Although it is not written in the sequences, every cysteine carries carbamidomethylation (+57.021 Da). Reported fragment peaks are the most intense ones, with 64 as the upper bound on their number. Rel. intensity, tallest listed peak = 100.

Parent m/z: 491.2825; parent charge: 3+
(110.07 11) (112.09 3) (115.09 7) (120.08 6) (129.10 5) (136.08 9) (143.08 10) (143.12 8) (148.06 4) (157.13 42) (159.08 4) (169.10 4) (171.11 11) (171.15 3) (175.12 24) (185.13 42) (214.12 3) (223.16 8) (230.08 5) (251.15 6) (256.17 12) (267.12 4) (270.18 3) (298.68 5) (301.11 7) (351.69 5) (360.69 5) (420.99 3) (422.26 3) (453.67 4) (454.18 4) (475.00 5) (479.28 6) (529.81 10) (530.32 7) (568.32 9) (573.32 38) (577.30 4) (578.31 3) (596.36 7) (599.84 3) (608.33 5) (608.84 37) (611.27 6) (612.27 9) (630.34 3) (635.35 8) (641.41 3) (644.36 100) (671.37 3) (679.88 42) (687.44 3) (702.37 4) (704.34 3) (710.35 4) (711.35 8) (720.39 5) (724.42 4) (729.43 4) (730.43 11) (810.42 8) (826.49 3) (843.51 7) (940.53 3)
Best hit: LAAASTNGGATILRR (confidence 0.99)
Mods: none; Calculated mass: 1470.8267 Da; Error: -0.7 ppm; Explained intensity: 64%; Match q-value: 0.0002; Protein: Deferrochelatase (FRAAL1401, Q0RQW3); Location: 321-335; Organism: Frankia alni; Order taken from the database: G8-R14
Matched peaks:
112.09	imm R-17
115.09	int AA-28
143.08	int AA
157.13	a(2)
159.08	int AS
175.12	y(1)
185.13	b(2)
214.12	int AAA
256.17	b(3)
422.26	y(8)^2+
479.28	y(9)^2+
529.81	y(10)^2+
573.32	y(11)^2+
599.84	y(12)-18^2+
608.84	y(12)^2+
635.35	y(13)-18^2+
641.41	y(5)-17
644.36	y(13)^2+
671.37	y(14)-17^2+
679.88	y(14)^2+
826.49	y(8)-17
843.51	y(8)
940.53	y(9)-17

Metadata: Taxon: Frankia alni ACN14a. Proteins briefly run into SDS-PAGE, excised as a single band, trypsin-digested; peptides analysed by nanoLC-MS/MS on a Q Exactive HF. The sample: strain: ACN14a. Digestion enzyme: trypsin.